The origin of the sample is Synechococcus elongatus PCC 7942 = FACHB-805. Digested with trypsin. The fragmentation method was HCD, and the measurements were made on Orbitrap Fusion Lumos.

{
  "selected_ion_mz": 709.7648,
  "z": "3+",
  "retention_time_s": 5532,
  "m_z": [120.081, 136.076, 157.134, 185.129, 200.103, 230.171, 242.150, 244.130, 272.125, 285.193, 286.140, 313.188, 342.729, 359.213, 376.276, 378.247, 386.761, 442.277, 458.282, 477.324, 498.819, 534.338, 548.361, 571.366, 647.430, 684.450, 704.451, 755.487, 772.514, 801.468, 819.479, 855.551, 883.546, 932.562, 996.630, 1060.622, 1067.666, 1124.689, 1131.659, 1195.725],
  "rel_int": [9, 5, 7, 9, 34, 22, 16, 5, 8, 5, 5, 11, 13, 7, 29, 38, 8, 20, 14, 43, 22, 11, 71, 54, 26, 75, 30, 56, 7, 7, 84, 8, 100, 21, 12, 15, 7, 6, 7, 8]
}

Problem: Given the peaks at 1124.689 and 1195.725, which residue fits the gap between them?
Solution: The gap amounts to 71.036; the matching residue is alanine (A) at residue mass 71.037.

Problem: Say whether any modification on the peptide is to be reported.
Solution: Yes. Mods: a TMT 6/10/11-plex tag on the N-terminus, deamidation on N12 and a TMT 6/10/11-plex tag on K17.

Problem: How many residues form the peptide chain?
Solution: Number of residues: 17.

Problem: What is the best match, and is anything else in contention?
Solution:
- (tmt)-EVLIAQIAGAIN(deam)GVATK(tmt), probability 0.99

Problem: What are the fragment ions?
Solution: y1 +K(tmt) = 376.276, y2 +T = 477.324, y3 +A = 548.361, y4 +V = 647.430, y5 +G = 704.451, y6 +N(deam) = 819.479, y7 +I = 932.562, y9 +GA = 1060.622, y10 +A = 1131.659, b1 +(tmt)-E = 359.213, b2 +V = 458.282, b3 +L = 571.366, b4 +I = 684.450, b5 +A = 755.487, b6 +Q = 883.546, b7 +I = 996.630, b8 +A = 1067.666, b9 +G = 1124.689, b10 +A = 1195.725, y6-H2O = 801.468, a6 = 855.551, int(IA-CO) = 157.134, int(IA) = 185.129, int(AQ) = 200.103, int(QI) = 242.150, int(N(deam)GV) = 272.125, int(IN(deam)G) = 286.140, int(IAQ) = 313.188, cleaved tag = 230.171